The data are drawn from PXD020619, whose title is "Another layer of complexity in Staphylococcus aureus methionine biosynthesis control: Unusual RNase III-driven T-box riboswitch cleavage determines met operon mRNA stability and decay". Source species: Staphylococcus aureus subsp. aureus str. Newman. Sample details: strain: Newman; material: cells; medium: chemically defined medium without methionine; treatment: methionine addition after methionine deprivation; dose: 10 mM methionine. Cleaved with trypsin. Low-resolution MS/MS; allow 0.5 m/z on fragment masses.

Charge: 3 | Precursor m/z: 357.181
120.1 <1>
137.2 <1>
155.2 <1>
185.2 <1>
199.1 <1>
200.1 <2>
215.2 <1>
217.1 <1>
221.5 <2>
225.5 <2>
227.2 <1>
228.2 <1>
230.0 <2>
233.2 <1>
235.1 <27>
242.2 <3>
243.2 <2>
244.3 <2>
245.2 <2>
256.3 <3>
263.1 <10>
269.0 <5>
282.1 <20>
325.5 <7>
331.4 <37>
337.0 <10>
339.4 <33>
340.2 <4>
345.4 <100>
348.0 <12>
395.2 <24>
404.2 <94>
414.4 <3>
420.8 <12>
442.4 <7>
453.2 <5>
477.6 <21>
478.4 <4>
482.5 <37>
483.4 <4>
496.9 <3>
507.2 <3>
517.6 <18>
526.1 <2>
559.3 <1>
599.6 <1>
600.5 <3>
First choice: DFEDIER(+10)K(+8)
Confidence: 0.99
Calculated mass: 1068.5207 Da | Explained intensity: 43% | Bonds covered: 4 of 7 | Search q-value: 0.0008 | Protein match: Uncharacterized protein (NWMN_1861, A0A0H3K9B0) | Location: 37-44 | Organism: Staphylococcus aureus | Measured neutral mass: 1068.521 Da | Order not shown by the fragments: I5-K8
Peak labels: a2 235.1 | b2 263.1 | y4 2+ 282.1 | y5 2+ 339.4 | y6-H2O 2+ 395.2 | y6 2+ 404.2 | y7 2+ 477.6 | b4 507.2